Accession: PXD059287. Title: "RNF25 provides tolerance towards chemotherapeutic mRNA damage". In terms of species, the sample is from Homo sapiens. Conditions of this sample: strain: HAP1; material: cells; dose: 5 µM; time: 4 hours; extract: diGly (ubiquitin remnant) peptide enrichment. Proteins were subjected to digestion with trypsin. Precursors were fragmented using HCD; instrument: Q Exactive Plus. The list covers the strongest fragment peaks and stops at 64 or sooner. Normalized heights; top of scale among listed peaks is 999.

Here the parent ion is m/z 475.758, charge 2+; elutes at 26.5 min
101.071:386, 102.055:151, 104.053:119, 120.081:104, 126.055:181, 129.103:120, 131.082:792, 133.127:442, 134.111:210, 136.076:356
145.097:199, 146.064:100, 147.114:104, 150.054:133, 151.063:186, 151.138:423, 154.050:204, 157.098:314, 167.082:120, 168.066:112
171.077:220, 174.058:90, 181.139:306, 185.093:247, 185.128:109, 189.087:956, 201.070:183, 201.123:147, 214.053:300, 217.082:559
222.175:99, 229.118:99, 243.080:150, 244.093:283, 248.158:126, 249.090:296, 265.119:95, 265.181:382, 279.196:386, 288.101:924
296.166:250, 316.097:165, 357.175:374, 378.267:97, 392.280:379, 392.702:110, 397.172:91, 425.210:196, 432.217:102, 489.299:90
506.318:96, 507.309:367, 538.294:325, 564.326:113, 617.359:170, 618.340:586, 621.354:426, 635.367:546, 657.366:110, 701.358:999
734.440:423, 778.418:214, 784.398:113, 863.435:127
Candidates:
1. SEIDQINK(+4.03) (prob. 99%)
Mods: a SILAC label on K8
Molecular formula: C39H63[2H]4N11O16
Calculated mass: 949.5018 Da
Explained intensity: 30%
Backbone bonds with an ion: 6 of 7
Order not fixed by the main ion series: S1-E2
Explained peaks:
101.071:386 = immonium Q, 102.055:151 = immonium E, 104.053:119 = unknown, 120.081:104 = unknown, 126.055:181 = unknown, 129.103:120 = unknown, 131.082:792 = unknown, 133.127:442 = y1-18, 134.111:210 = y1-17, 136.076:356 = unknown
145.097:199 = unknown, 146.064:100 = unknown, 147.114:104 = unknown, 150.054:133 = unknown, 151.063:186 = unknown, 151.138:423 = y1, 154.050:204 = unknown, 157.098:314 = unknown, 167.082:120 = unknown, 168.066:112 = unknown
171.077:220 = unknown, 174.058:90 = unknown, 181.139:306 = unknown, 185.093:247 = unknown, 185.128:109 = unknown, 189.087:956 = a2, 201.070:183 = unknown, 201.123:147 = unknown, 214.053:300 = unknown, 217.082:559 = b2
222.175:99 = unknown, 229.118:99 = unknown, 243.080:150 = unknown, 244.093:283 = unknown, 248.158:126 = y2-17, 249.090:296 = unknown, 265.119:95 = unknown, 265.181:382 = y2, 279.196:386 = unknown, 288.101:924 = unknown
296.166:250 = unknown, 316.097:165 = unknown, 357.175:374 = internal IDQ, 378.267:97 = y3, 392.280:379 = unknown, 392.702:110 = unknown, 397.172:91 = unknown, 425.210:196 = unknown, 432.217:102 = unknown, 489.299:90 = y4-17
506.318:96 = y4, 507.309:367 = unknown, 538.294:325 = unknown, 564.326:113 = unknown, 617.359:170 = unknown, 618.340:586 = unknown, 621.354:426 = y5, 635.367:546 = unknown, 657.366:110 = unknown, 701.358:999 = unknown
734.440:423 = y6, 778.418:214 = unknown, 784.398:113 = unknown, 863.435:127 = unknown